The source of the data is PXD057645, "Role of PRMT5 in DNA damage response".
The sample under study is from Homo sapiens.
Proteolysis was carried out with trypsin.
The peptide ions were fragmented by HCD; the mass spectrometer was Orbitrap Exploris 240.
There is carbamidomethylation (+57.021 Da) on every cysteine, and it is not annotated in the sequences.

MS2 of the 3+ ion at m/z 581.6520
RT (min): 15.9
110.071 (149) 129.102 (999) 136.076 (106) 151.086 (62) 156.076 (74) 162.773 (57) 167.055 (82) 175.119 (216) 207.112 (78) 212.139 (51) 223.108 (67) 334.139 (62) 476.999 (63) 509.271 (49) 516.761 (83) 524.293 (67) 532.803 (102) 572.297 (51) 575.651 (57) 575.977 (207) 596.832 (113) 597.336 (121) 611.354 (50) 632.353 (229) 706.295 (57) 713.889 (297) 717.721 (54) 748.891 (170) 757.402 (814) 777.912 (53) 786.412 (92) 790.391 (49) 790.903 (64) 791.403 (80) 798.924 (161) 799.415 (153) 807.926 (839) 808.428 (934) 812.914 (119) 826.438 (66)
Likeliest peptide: KTSYAQHQQVRQIR - very high, 99%
Intensity explained: 67%
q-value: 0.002
Protein match: Small ribosomal subunit protein eS1 (RPS3A, P61247)
Position in protein: 152-165
Taxon: Homo sapiens
Observed mass: 1741.934 Da
Matched peaks:
110.071 (149)[Imm-H] 129.102 (999)[?] 136.076 (106)[Imm-Y] 151.086 (62)[?] 156.076 (74)[?] 162.773 (57)[?] 167.055 (82)[?] 175.119 (216)[y1] 207.112 (78)[?] 212.139 (51)[b2-H2O] 223.108 (67)[?] 334.139 (62)[?] 476.999 (63)[?] 509.271 (49)[?] 516.761 (83)[?] 524.293 (67)[y8-NH3^2] 532.803 (102)[y8^2] 572.297 (51)[?] 575.651 (57)[precursor-H2O^3] 575.977 (207)[precursor-NH3^3] 596.832 (113)[y9^2] 597.336 (121)[y9^2 isotope] 611.354 (50)[?] 632.353 (229)[y10^2] 706.295 (57)[?] 713.889 (297)[y11^2] 717.721 (54)[?] 748.891 (170)[y12-NH3^2] 757.402 (814)[y12^2] 777.912 (53)[?] 786.412 (92)[?] 790.391 (49)[?] 790.903 (64)[?] 791.403 (80)[?] 798.924 (161)[y13-H2O^2] 799.415 (153)[y13-NH3^2] 807.926 (839)[y13^2] 808.428 (934)[y13^2 isotope] 812.914 (119)[?] 826.438 (66)[?]